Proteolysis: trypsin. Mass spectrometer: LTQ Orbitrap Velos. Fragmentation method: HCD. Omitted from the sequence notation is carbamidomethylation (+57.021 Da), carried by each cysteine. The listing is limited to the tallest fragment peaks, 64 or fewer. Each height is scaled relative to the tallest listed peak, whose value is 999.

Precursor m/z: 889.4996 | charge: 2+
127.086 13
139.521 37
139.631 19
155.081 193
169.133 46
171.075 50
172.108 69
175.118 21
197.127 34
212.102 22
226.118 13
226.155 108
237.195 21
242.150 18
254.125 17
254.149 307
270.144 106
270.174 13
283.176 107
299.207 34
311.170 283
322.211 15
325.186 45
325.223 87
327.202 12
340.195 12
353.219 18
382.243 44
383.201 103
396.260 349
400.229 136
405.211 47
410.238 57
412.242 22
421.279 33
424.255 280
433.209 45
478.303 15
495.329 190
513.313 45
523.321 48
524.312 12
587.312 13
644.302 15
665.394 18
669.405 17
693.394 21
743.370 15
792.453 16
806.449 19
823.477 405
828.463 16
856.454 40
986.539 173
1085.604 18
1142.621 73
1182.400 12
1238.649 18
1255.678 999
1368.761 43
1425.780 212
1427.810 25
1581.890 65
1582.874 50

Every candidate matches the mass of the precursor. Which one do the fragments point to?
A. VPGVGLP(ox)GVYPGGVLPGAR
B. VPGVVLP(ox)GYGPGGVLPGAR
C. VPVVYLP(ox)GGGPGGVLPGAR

Option A, VPGVGLP(ox)GVYPGGVLPGAR. Compare the matched b and y ions: 20 for A, 11 for B and 8 for C.

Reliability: 0.90
Annotated peaks: int(PG-CO) = 127.086; int(PG) = 155.081; a2 = 169.133; int(P(ox)G) = 171.075; y1 = 175.118; b2 = 197.127; int(PGG) = 212.102; int(PGA) = 226.118; a3 = 226.155; b3 = 254.149; int(P(ox)GV) = 270.144; int(PGVG) = 311.170; a4 = 325.223; int(GVGL) = 327.202; b4 = 353.219; a5 = 382.243; y4-NH3 = 383.201; y4 = 400.229; b5 = 410.238; y9²⁺ = 412.242; int(PGVGL) = 424.255; int(P(ox)GVY) = 433.209; a6 = 495.329; y5 = 513.313; b6 = 523.321; a8 = 665.394; y7 = 669.405; b8 = 693.394; b9 = 792.453; y9-NH3 = 806.449; y9 = 823.477; y10 = 986.539; y11 = 1085.604; y12 = 1142.621; y13-NH3 = 1238.649; y13 = 1255.678; y14 = 1368.761; y15 = 1425.780; y17 = 1581.890